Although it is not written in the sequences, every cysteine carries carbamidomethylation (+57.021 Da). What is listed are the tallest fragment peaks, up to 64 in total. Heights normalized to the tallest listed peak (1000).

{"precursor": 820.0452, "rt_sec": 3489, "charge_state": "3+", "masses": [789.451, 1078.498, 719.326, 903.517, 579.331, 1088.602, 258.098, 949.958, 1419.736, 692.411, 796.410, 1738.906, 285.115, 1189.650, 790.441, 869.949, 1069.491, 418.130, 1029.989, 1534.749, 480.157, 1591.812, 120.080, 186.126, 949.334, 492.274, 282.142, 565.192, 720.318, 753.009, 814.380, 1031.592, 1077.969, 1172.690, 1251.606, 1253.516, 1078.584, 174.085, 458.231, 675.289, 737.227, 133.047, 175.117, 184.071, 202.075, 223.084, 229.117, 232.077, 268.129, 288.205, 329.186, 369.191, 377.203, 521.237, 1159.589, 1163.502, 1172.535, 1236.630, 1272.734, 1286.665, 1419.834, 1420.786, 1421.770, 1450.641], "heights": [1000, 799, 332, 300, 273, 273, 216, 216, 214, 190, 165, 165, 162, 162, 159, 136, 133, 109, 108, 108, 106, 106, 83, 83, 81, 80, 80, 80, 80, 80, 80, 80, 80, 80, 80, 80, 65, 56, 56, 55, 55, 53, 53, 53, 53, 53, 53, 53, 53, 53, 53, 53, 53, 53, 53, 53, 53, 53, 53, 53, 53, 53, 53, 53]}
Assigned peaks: y1 (175.117), y2 (288.205), y5 (579.331), y6 (692.411), y7 (789.451), y8 (903.517), y9 (1031.592), y10 (1088.602), y11 (1189.650), y13 (1419.736), y15 (1591.812), y15(2+) (796.410), y16 (1738.906), y16(2+) (869.949), y17(2+) (949.958), y18(2+) (1029.989), y19(2+) (1078.498), y21(2+) (1172.535), y19-H2O(2+) (1069.491), b2-H2O (184.071), b3-H2O (285.115), a2 (174.085), p-NH3(3+) (814.380), int(GK) (186.126), int(CFGD) (480.157), int(PCCF) (565.192), Imm-F (120.080)
Likeliest peptide: NSTPCCFGDETTGKNPISGFLR
Reliability: very high
Also possible: none close
PTMs: only the fixed ones
Explained intensity: 64%
Backbone bonds with an ion: 16 of 21
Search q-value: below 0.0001
Stretches of unproven order: S2-T3, G8-D9, E10-T11, S18-F20

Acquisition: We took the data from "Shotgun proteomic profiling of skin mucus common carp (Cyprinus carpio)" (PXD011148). Organism(s): Cyprinus carpio. For digestion, trypsin was used. MS/MS acquired on TripleTOF 5600.